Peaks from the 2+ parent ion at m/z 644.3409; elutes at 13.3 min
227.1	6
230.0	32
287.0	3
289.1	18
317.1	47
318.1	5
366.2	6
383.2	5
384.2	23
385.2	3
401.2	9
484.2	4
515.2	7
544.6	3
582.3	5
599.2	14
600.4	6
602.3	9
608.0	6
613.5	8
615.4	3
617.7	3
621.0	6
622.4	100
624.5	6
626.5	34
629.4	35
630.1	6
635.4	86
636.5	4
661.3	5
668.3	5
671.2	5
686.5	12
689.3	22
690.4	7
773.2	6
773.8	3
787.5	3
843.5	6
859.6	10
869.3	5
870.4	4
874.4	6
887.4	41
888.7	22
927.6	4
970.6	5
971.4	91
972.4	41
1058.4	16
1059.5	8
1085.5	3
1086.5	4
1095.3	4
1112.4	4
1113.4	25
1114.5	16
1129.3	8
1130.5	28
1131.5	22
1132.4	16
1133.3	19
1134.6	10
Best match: (+229.16)-SPTSSPTPQ(+0.98)R (firm)
Modifications: a TMT 6/10/11-plex tag on the N-terminus and deamidation on Q9
Elemental formula: C51[13C]4H91N14[15N]O20
Monoisotopic mass: 1286.6669 Da
Intensity explained: 51%
Cleavages seen: 7 of 9
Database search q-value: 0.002
Measured neutral mass: 1286.667 Da
Identified fragments:
y2-NH3	287.0
a1	289.1
b1	317.1
y3-NH3	384.2
y3-NH3 iso1	385.2
y3	401.2
y4-H2O	484.2
b3	515.2
y5-NH3	582.3
y5	599.2
y5 iso1	600.4
b4	602.3
precursor-H2O²⁺	635.4
a5	661.3
y6-H2O	668.3
b5	689.3
b5 iso1	690.4
b7-H2O	869.3
y8	874.4
b7	887.4
y9	971.4
y9 iso1	972.4
a9	1085.5
b9	1113.4
b9 iso1	1114.5

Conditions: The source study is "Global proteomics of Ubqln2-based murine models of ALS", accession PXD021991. Organisms in this study: Homo sapiens and Mus musculus. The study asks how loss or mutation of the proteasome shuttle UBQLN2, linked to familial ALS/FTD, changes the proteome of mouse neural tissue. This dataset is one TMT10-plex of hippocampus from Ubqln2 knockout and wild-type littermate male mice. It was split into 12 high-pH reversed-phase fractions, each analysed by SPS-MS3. Conditions of this sample: material: hippocampus; tmt channels: Ubqln2 knockout and wild type littermates mixed; method: TMT10-plex SPS-MS3, Orbitrap Fusion; fraction: 9. Proteins were digested with trypsin. Fragmentation = CID. Low-resolution MS/MS; allow 0.5 m/z on fragment masses.